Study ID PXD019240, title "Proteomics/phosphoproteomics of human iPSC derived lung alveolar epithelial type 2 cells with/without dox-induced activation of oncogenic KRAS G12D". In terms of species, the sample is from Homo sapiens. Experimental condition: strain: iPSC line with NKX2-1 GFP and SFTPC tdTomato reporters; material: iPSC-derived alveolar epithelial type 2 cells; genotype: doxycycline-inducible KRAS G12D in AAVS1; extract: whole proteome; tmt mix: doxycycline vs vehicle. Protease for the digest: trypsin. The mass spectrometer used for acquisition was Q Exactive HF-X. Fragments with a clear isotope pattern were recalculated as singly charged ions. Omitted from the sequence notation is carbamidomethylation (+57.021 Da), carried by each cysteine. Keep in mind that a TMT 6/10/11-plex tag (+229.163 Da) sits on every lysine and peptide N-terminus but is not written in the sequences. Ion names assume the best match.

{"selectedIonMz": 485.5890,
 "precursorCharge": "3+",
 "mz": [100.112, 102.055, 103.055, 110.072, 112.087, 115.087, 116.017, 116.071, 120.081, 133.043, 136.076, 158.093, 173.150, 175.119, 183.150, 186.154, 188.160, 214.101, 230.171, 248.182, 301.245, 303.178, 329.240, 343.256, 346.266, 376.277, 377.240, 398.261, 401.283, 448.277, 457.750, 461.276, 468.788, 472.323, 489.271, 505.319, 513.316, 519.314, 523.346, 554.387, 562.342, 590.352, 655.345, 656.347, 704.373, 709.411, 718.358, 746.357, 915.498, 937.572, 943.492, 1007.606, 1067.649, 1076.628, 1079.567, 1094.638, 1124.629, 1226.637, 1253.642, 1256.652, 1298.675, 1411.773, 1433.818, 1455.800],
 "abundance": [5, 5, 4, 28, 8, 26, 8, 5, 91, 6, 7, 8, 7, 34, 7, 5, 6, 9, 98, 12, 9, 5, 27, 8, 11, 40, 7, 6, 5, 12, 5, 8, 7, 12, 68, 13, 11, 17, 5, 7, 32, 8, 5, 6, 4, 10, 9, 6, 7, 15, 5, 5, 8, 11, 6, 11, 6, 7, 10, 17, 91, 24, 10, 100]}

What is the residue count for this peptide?
Peptide length = 8 residues.

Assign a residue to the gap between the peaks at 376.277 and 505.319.
Gap: 129.042 | Match: glutamate (E) | Residue mass: 129.043

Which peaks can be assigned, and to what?
376.28 y1 +K
505.32 y2 +E
562.34 y3 +G
709.41 y4 +F
329.24 b1 +V
489.27 b2 +C
746.36 b4 +PC
301.25 a1
461.28 a2
718.36 a4
102.06 imm. E
120.08 imm. F
133.04 imm. C(cam)
230.17 cleaved tag

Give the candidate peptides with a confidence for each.
VCPCFGEK
Probability correct: 0.99
Other possibilities: -